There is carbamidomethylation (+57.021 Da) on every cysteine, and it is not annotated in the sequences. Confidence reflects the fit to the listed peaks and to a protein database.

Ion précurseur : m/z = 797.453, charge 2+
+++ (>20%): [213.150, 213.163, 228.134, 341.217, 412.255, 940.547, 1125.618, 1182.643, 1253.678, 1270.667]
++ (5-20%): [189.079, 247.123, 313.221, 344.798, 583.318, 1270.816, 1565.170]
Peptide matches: {"[+43.0058]-ALIAGGGAPEIELALR": "40%", "anything else": "60%"}
Assignments: b(2) = 228.134; a(3) = 313.221; b(3) = 341.217; b(4) = 412.255; b(7) = 583.318; y(8) = 940.547; y(11) = 1125.618; y(12) = 1182.643; y(13) = 1253.678

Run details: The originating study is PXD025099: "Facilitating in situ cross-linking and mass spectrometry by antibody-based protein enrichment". The sample is from Homo sapiens. Enzyme: trypsin. The fragmentation method was HCD, and the measurements were made on Q Exactive HF.